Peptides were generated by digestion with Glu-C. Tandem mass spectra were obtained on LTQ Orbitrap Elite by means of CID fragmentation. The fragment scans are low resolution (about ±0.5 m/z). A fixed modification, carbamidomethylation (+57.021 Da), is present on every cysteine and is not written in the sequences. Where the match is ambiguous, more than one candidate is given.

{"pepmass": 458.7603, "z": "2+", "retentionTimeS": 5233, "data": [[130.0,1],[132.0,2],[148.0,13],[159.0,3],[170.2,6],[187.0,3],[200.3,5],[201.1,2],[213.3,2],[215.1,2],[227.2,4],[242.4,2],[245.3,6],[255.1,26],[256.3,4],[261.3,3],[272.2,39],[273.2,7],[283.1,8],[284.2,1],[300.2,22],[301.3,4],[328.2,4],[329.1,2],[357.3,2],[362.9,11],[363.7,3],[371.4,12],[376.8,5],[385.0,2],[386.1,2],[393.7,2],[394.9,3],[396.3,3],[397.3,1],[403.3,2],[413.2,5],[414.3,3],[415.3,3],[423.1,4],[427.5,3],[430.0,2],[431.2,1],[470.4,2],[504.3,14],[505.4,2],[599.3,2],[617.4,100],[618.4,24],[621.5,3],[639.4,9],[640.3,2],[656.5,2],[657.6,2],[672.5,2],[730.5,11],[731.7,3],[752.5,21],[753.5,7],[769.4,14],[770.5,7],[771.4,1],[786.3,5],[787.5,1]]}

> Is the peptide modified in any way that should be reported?
None.

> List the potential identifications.
WLLKDIE (firm)

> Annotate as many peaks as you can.
617.4 [y(5)]; 272.2 [a(2)]; 618.4 [y(5) M+1]; 300.2 [b(2)]; 752.5 [b(6)-NH3]; 504.3 [y(4)]; 769.4 [b(6)]; 148.0 [y(1)]; 730.5 [y(6)]; 639.4 [b(5)-NH3]; 283.1 [b(2)-NH3]; 753.5 [b(6)-NH3 M+1]; 770.5 [b(6) M+1]; 413.2 [b(3)]; 261.3 [y(2)]; 731.7 [y(6) M+1]; 640.3 [b(5)-NH3 M+1]; 656.5 [b(5)]; 505.4 [y(4) M+1]; 599.3 [y(5)-H2O]

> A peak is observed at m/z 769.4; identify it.
m/z 769.4: b(6), the first 6 residues (WLLKDI), charge 1+.